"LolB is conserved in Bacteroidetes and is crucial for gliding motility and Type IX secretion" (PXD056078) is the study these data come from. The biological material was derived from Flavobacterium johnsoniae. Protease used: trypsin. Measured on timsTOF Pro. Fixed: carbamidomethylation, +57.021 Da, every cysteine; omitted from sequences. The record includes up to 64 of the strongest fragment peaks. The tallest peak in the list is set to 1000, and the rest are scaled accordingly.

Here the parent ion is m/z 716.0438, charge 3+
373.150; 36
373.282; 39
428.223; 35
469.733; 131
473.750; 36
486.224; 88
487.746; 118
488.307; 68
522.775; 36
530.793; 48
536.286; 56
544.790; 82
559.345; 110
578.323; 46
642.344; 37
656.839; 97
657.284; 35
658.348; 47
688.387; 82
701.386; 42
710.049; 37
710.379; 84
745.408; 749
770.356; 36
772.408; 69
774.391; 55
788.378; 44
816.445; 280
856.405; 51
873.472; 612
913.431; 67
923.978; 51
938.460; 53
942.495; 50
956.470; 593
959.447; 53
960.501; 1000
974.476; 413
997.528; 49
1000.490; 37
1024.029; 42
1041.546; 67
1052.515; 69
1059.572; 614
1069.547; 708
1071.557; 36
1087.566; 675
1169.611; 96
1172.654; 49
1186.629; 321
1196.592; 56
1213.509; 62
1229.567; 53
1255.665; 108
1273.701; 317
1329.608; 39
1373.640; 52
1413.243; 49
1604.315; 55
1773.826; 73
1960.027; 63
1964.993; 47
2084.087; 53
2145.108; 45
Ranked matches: {"VSIDKDNTTIVSGAGEADIIK": "firm, 99%"}
Modifications: none
Precursor error: -3.2 ppm
Matched intensity: 81%
Backbone bonds with an ion: 15 of 20
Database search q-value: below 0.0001
Protein match: Chaperonin GroEL (groEL, A5FIV1)
Location: 323-343
Measured neutral mass: 2145.110 Da
Order not shown by the fragments: D4-D6, N7-T8, I19-K21
Annotation: 373.282 [y3], 487.746 [b9^2], 488.307 [y4], 559.345 [y5], 578.323 [y12-NH3^2], 656.839 [b13-H2O^2], 658.348 [b6], 688.387 [y6], 710.049 [p-H2O^3], 710.379 [p-NH3^3], 745.408 [y7], 816.445 [y8], 856.405 [b8-NH3], 873.472 [y9], 923.978 [y18^2], 942.495 [y10-H2O], 956.470 [b9-H2O], 960.501 [y10], 974.476 [b9], 1024.029 [y20^2], 1041.546 [y11-H2O], 1059.572 [y11], 1069.547 [b10-H2O], 1087.566 [b10], 1169.611 [b11-NH3], 1172.654 [y12], 1186.629 [b11], 1255.665 [b12-H2O], 1273.701 [y13], 1773.826 [b18], 1960.027 [y19]